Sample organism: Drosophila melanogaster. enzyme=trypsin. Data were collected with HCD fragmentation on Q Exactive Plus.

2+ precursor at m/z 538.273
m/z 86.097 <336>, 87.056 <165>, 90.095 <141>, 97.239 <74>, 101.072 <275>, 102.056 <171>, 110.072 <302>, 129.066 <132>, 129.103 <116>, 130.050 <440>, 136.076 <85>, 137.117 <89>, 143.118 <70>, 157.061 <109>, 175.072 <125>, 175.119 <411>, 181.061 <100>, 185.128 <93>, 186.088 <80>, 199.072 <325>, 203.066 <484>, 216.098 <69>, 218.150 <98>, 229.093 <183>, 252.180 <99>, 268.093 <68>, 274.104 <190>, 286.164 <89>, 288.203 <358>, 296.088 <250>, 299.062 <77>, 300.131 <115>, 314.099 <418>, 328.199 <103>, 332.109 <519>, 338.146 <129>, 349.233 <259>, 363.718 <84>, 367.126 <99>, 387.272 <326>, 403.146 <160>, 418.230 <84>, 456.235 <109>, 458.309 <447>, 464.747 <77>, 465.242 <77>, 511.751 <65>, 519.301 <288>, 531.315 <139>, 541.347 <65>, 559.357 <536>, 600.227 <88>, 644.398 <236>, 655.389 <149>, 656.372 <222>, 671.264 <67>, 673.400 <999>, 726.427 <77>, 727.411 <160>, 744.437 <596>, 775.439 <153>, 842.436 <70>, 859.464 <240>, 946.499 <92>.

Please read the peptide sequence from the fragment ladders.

The 2+ precursor ion, m/z 538.273, has neutral mass 1074.531 Da.

From a start of water plus a proton (19.018), the y ions read from the C-terminal end:
y1 175.119: +156.101 = R
y2 288.203: +113.084 = L/I
y3 387.272: +99.069 = V
y4 458.309: +71.037 = A
y5 559.357: +101.048 = T
y6 673.400: +114.043 = N
y7 744.437: +71.037 = A
y8 859.464: +115.027 = D
y9 946.499: +87.035 = S
Taking the last y ion from MH+ leaves 129.04 = perhaps E

Reading the b ions from the N-terminus, with a proton (1.007) as the start:
b1 130.050: +129.043 = perhaps E
b3 332.109: +202.059 = a gap that may be A + M, or D + S (this step gives no order)
b4 403.146: +71.037 = A

Partial sequence: (129.043 Da)SDANTAVLR. Read L as L or I.

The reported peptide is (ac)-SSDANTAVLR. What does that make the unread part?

129.043 = (ac)-S (calculated 129.043)
The whole peptide comes to 1074.531 Da, against 1074.531 measured.

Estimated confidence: 99%
What each peak is:
- y1+, 175.119
- y2+, 288.203
- y3+, 387.272
- y4+, 458.309
- y5+, 559.357
- y6+, 673.400
- y7+, 744.437
- y8+, 859.464
- y9+, 946.499
- b1+, 130.050
- b3+, 332.109
- b4+, 403.146
- y5-H2O+, 541.347
- y6-H2O+, 655.389
- y6-NH3+, 656.372
- y6-H2O++, 328.199
- y7-H2O+, 726.427
- y7-NH3+, 727.411
- y7-H2O++, 363.718
- y8-NH3+, 842.436
- y9-H2O++, 464.747
- y9-NH3++, 465.242
- b2-H2O+, 199.072
- b3-H2O+, 314.099
- b6-H2O+, 600.227
- b7-H2O+, 671.264
- a1+, 102.056
- SD-CO internal, 175.072
- AN internal, 186.088
- SD internal, 203.066
- NT internal, 216.098
- SDA internal, 274.104
- immonium L/I, 86.097
- immonium N, 87.056